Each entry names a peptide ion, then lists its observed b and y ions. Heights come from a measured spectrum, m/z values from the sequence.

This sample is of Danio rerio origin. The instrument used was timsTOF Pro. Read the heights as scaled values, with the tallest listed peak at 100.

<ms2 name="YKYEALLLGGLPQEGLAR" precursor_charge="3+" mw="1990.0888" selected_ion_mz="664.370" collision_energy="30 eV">
<peaks>
<p mz="292.166" intensity="3" annotation="b2"/>
<p mz="337.185" intensity="14" annotation="y6++"/>
<p mz="385.711" intensity="50" annotation="y7++"/>
<p mz="416.262" intensity="27" annotation="y4"/>
<p mz="441.242" intensity="18" annotation="b7++"/>
<p mz="442.253" intensity="18" annotation="y8++"/>
<p mz="470.764" intensity="9" annotation="y9++"/>
<p mz="497.784" intensity="9" annotation="b8++"/>
<p mz="499.275" intensity="12" annotation="y10++"/>
<p mz="526.295" intensity="20" annotation="b9++"/>
<p mz="545.304" intensity="24" annotation="y5"/>
<p mz="554.805" intensity="17" annotation="b10++"/>
<p mz="555.817" intensity="16" annotation="y11++"/>
<p mz="584.271" intensity="9" annotation="b4"/>
<p mz="611.348" intensity="10" annotation="b11++"/>
<p mz="612.359" intensity="13" annotation="y12++"/>
<p mz="655.309" intensity="6" annotation="b5"/>
<p mz="673.363" intensity="26" annotation="y6"/>
<p mz="704.420" intensity="18" annotation="y14++"/>
<p mz="768.393" intensity="28" annotation="b6"/>
<p mz="770.416" intensity="100" annotation="y7"/>
<p mz="881.477" intensity="22" annotation="b7"/>
<p mz="883.500" intensity="8" annotation="y8"/>
<p mz="940.521" intensity="22" annotation="y9"/>
<p mz="994.561" intensity="14" annotation="b8"/>
<p mz="997.543" intensity="13" annotation="y10"/>
<p mz="1051.582" intensity="12" annotation="b9"/>
<p mz="1108.604" intensity="21" annotation="b10"/>
<p mz="1110.627" intensity="8" annotation="y11"/>
<p mz="1221.688" intensity="3" annotation="b11"/>
<p mz="1223.711" intensity="6" annotation="y12"/>
</peaks>
</ms2>

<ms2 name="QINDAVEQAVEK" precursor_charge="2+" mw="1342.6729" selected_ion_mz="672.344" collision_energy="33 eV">
<peaks>
<p mz="276.155" intensity="25" annotation="y2"/>
<p mz="356.193" intensity="46" annotation="b3"/>
<p mz="375.224" intensity="10" annotation="y3"/>
<p mz="446.261" intensity="85" annotation="y4"/>
<p mz="471.220" intensity="10" annotation="b4"/>
<p mz="542.257" intensity="28" annotation="b5"/>
<p mz="574.320" intensity="37" annotation="y5"/>
<p mz="641.325" intensity="32" annotation="b6"/>
<p mz="703.362" intensity="100" annotation="y6"/>
<p mz="802.430" intensity="62" annotation="y7"/>
<p mz="873.468" intensity="54" annotation="y8"/>
<p mz="969.464" intensity="34" annotation="b9"/>
<p mz="988.495" intensity="11" annotation="y9"/>
<p mz="1102.537" intensity="14" annotation="y10"/>
</peaks>
</ms2>

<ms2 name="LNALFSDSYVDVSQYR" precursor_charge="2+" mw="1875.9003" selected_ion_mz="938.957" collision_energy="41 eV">
<peaks>
<p mz="228.134" intensity="75" annotation="b2"/>
<p mz="299.171" intensity="54" annotation="b3"/>
<p mz="338.182" intensity="26" annotation="y2"/>
<p mz="412.255" intensity="96" annotation="b4"/>
<p mz="466.241" intensity="16" annotation="y3"/>
<p mz="553.273" intensity="90" annotation="y4"/>
<p mz="559.324" intensity="49" annotation="b5"/>
<p mz="646.356" intensity="14" annotation="b6"/>
<p mz="652.341" intensity="16" annotation="y5"/>
<p mz="761.383" intensity="54" annotation="b7"/>
<p mz="767.368" intensity="54" annotation="y6"/>
<p mz="848.415" intensity="30" annotation="b8"/>
<p mz="866.437" intensity="51" annotation="y7"/>
<p mz="1011.478" intensity="59" annotation="b9"/>
<p mz="1029.500" intensity="43" annotation="y8"/>
<p mz="1110.547" intensity="100" annotation="b10"/>
<p mz="1116.532" intensity="52" annotation="y9"/>
<p mz="1231.559" intensity="59" annotation="y10"/>
<p mz="1318.591" intensity="14" annotation="y11"/>
<p mz="1465.659" intensity="39" annotation="y12"/>
</peaks>
</ms2>

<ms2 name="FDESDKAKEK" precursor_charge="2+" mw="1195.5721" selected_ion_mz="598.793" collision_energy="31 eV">
<peaks>
<p mz="263.103" intensity="59" annotation="b2"/>
<p mz="276.155" intensity="49" annotation="y2"/>
<p mz="392.145" intensity="68" annotation="b3"/>
<p mz="404.250" intensity="63" annotation="y3"/>
<p mz="475.287" intensity="30" annotation="y4"/>
<p mz="479.177" intensity="76" annotation="b4"/>
<p mz="594.204" intensity="46" annotation="b5"/>
<p mz="603.382" intensity="100" annotation="y5"/>
<p mz="718.409" intensity="56" annotation="y6"/>
<p mz="722.299" intensity="30" annotation="b6"/>
<p mz="793.336" intensity="15" annotation="b7"/>
<p mz="805.441" intensity="99" annotation="y7"/>
<p mz="921.431" intensity="54" annotation="b8"/>
<p mz="934.484" intensity="58" annotation="y8"/>
<p mz="1049.511" intensity="48" annotation="y9"/>
<p mz="1050.474" intensity="18" annotation="b9"/>
</peaks>
</ms2>

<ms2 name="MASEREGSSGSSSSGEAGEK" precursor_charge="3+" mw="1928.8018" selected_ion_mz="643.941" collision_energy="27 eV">
<peaks>
<p mz="290.117" intensity="88" annotation="b3"/>
<p mz="404.214" intensity="53" annotation="y4"/>
<p mz="426.191" intensity="75" annotation="y9++"/>
<p mz="533.257" intensity="42" annotation="y5"/>
<p mz="540.225" intensity="80" annotation="b11++"/>
<p mz="575.261" intensity="55" annotation="b5"/>
<p mz="590.278" intensity="100" annotation="y6"/>
<p mz="677.310" intensity="61" annotation="y7"/>
<p mz="764.342" intensity="70" annotation="y8"/>
<p mz="864.369" intensity="89" annotation="y18++"/>
<p mz="899.888" intensity="86" annotation="y19++"/>
<p mz="935.389" intensity="17" annotation="b9"/>
<p mz="938.406" intensity="17" annotation="y10"/>
</peaks>
</ms2>

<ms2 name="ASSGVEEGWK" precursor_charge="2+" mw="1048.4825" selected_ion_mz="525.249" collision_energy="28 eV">
<peaks>
<p mz="333.192" intensity="23" annotation="y2"/>
<p mz="390.214" intensity="53" annotation="y3"/>
<p mz="402.198" intensity="22" annotation="b5"/>
<p mz="519.256" intensity="36" annotation="y4"/>
<p mz="648.299" intensity="100" annotation="y5"/>
<p mz="717.305" intensity="18" annotation="b8"/>
<p mz="747.367" intensity="17" annotation="y6"/>
<p mz="804.389" intensity="86" annotation="y7"/>
<p mz="891.421" intensity="58" annotation="y8"/>
<p mz="903.384" intensity="24" annotation="b9"/>
<p mz="978.453" intensity="13" annotation="y9"/>
</peaks>
</ms2>

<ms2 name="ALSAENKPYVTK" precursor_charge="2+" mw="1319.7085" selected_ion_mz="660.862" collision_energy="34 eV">
<peaks>
<p mz="248.160" intensity="70" annotation="y2"/>
<p mz="272.160" intensity="91" annotation="b3"/>
<p mz="343.198" intensity="34" annotation="b4"/>
<p mz="347.229" intensity="56" annotation="y3"/>
<p mz="472.240" intensity="64" annotation="b5"/>
<p mz="586.283" intensity="100" annotation="b6"/>
<p mz="607.345" intensity="40" annotation="y5"/>
<p mz="714.378" intensity="29" annotation="b7"/>
<p mz="735.440" intensity="39" annotation="y6"/>
<p mz="811.431" intensity="46" annotation="b8"/>
<p mz="849.483" intensity="39" annotation="y7"/>
<p mz="978.525" intensity="67" annotation="y8"/>
<p mz="1049.563" intensity="51" annotation="y9"/>
<p mz="1073.563" intensity="56" annotation="b10"/>
<p mz="1136.595" intensity="33" annotation="y10"/>
<p mz="1174.610" intensity="13" annotation="b11"/>
</peaks>
</ms2>

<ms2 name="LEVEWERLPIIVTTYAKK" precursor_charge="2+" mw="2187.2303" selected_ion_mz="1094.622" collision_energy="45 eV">
<peaks>
<p mz="243.134" intensity="81" annotation="b2"/>
<p mz="275.208" intensity="69" annotation="y2"/>
<p mz="471.245" intensity="89" annotation="b4"/>
<p mz="509.308" intensity="57" annotation="y4"/>
<p mz="610.356" intensity="100" annotation="y5"/>
<p mz="657.324" intensity="14" annotation="b5"/>
<p mz="711.404" intensity="71" annotation="y6"/>
<p mz="810.472" intensity="86" annotation="y7"/>
<p mz="923.556" intensity="39" annotation="y8"/>
<p mz="942.468" intensity="28" annotation="b7"/>
<p mz="1055.552" intensity="31" annotation="b8"/>
<p mz="1265.689" intensity="49" annotation="b10"/>
</peaks>
</ms2>

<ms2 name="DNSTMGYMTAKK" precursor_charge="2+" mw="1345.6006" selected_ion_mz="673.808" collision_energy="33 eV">
<peaks>
<p mz="230.077" intensity="80" annotation="b2"/>
<p mz="317.109" intensity="49" annotation="b3"/>
<p mz="346.245" intensity="70" annotation="y3"/>
<p mz="418.157" intensity="49" annotation="b4"/>
<p mz="447.293" intensity="58" annotation="y4"/>
<p mz="549.197" intensity="22" annotation="b5"/>
<p mz="578.333" intensity="100" annotation="y5"/>
<p mz="606.219" intensity="10" annotation="b6"/>
<p mz="741.396" intensity="13" annotation="y6"/>
<p mz="769.282" intensity="56" annotation="b7"/>
<p mz="798.418" intensity="68" annotation="y7"/>
<p mz="929.458" intensity="22" annotation="y8"/>
<p mz="1001.370" intensity="26" annotation="b9"/>
<p mz="1030.506" intensity="30" annotation="y9"/>
<p mz="1117.538" intensity="30" annotation="y10"/>
</peaks>
</ms2>

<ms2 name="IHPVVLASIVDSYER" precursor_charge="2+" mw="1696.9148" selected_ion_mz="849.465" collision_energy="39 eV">
<peaks>
<p mz="251.150" intensity="100" annotation="b2"/>
<p mz="348.203" intensity="17" annotation="b3"/>
<p mz="447.271" intensity="43" annotation="b4"/>
<p mz="546.340" intensity="30" annotation="b5"/>
<p mz="554.257" intensity="36" annotation="y4"/>
<p mz="659.424" intensity="7" annotation="b6"/>
<p mz="669.284" intensity="9" annotation="y5"/>
<p mz="730.461" intensity="29" annotation="b7"/>
<p mz="768.352" intensity="16" annotation="y6"/>
<p mz="817.493" intensity="7" annotation="b8"/>
<p mz="881.436" intensity="19" annotation="y7"/>
<p mz="968.468" intensity="19" annotation="y8"/>
<p mz="1251.658" intensity="7" annotation="y11"/>
<p mz="1447.779" intensity="16" annotation="y13"/>
</peaks>
</ms2>